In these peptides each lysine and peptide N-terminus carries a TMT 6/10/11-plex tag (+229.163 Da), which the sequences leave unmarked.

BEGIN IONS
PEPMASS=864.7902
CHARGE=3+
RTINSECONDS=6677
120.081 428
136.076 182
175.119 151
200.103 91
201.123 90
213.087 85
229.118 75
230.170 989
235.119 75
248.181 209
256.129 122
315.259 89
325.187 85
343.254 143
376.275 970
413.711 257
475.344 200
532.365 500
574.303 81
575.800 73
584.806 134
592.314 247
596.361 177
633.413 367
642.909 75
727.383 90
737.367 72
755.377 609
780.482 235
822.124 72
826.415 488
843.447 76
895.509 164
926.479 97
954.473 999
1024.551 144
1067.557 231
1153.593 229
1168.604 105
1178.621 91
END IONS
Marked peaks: 376.275: y1 +K; 475.344: y2 +V; 532.365: y3 +G; 633.413: y4 +T; 780.482: y5 +F; 895.509: y6 +D; 1024.551: y7 +E; 1153.593: y8 +E; 592.314: b4; 755.377: b5 +Y; 826.415: b6 +A; 954.473: b7 +Q; 1067.557: b8 +I; 1168.604: b9 +T; 574.303: b4-H2O; 737.367: b5-H2O; 727.383: a5; 926.479: a7; 200.103: int AQ; 201.123: int TV; 229.118: int VE; 120.081: immonium F; 136.076: immonium Y; 230.170: tag ion
Proposed sequence: TSSSYAQITATVEEDFTGVK
Confidence in the match: firm, 99%
PTMs: only the fixed ones; Molecular formula: C108[13C]8H184N24[15N]2O40; Mass error: +4.5 ppm; Intensity explained: 80%; Bonds covered: 14 of 19; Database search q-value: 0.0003; From protein: TEP1-F (Tep4, M9PDR0); Species: Drosophila melanogaster; Observed mass: 2591.349 Da; Residues whose order the peaks leave open: T1-S4, A10-V12

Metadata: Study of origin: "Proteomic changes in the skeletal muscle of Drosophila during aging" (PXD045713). Organism(s): Drosophila melanogaster. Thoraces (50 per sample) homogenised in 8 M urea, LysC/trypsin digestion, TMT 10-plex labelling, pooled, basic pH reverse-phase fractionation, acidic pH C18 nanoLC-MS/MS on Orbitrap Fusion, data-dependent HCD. Enzyme used for proteolysis: trypsin. Acquisition details: instrument Orbitrap Fusion, fragmentation HCD.